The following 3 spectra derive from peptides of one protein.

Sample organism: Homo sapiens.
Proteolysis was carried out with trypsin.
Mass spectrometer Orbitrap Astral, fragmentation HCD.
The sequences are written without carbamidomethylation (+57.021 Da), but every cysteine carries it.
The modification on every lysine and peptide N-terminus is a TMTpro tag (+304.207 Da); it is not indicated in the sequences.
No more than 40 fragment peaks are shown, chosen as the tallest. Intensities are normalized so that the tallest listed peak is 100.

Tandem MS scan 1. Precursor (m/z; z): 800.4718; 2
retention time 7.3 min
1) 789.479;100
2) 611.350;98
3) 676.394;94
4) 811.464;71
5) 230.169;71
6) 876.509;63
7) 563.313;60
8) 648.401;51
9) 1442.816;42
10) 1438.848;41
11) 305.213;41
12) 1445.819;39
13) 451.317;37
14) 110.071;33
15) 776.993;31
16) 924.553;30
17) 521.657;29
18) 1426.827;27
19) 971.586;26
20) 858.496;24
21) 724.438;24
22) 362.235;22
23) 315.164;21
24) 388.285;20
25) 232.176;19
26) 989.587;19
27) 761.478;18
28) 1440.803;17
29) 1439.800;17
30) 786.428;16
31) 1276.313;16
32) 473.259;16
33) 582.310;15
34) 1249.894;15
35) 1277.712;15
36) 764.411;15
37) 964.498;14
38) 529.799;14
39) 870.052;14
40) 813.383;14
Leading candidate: GSNLLSICK (0.99)
Assigned peaks: 789.479 [b5]; 611.350 [y2]; 676.394 [b4]; 811.464 [y4]; 876.509 [b6]; 563.313 [b3]; 648.401 [a4]; 305.213 [intact tag]; 451.317 [y1]; 924.553 [y5]; 971.586 [b7-18]; 858.496 [b6-18]; 724.438 [y3]; 362.235 [b1]; 315.164 [internal-SNL]; 989.587 [b7]; 761.478 [a5]

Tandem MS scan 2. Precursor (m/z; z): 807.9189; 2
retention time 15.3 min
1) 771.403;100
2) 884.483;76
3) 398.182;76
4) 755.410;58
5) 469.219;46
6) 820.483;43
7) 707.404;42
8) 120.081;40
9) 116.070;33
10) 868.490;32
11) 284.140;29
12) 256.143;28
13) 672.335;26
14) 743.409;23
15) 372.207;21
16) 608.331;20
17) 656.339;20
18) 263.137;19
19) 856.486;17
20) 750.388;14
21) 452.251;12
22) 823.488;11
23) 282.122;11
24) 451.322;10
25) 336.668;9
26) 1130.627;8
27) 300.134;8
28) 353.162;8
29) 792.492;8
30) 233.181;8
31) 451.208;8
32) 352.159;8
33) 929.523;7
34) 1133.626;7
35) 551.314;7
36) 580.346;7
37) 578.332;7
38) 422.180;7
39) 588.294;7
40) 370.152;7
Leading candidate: M[Oxidation]YGVLPWNAFP (0.99)
Assigned peaks: 771.403 [b4]; 884.483 [b5]; 398.182 [internal-PWN]; 469.219 [internal-PWNA]; 820.483 [b5-64]; 707.404 [b4-64]; 120.081 [imm. F]; 116.070 [y1]; 672.335 [b3]; 743.409 [a4]; 608.331 [b3-64]; 263.137 [y2]; 856.486 [a5]; 452.251 [b1]; 551.314 [b2-64]

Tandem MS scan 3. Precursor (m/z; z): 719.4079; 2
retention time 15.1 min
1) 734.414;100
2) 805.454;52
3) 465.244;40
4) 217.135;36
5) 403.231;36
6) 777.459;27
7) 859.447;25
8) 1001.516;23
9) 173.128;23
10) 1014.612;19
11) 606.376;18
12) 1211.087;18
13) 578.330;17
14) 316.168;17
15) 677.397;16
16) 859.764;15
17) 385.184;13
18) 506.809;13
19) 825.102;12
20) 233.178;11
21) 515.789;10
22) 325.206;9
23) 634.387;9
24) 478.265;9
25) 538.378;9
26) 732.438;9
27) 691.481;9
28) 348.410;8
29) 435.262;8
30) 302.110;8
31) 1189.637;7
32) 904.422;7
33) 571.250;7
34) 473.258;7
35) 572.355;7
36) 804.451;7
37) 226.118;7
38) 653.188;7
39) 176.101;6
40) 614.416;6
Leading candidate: CLVGAPFASLV (0.99)
Assigned peaks: 734.414 [b4]; 805.454 [b5]; 465.244 [b1]; 777.459 [a5]; 578.330 [b2]; 677.397 [b3]; 1189.637 [b9-18]; 226.118 [internal-GAP]

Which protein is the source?
Myelin proteolipid protein (PLP1, P60201).

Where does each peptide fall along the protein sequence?
CLVGAPFASLV (10-20), MYGVLPWNAFP (206-216), GSNLLSICK (221-229).

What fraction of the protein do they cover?
11% (31 of 277 residues).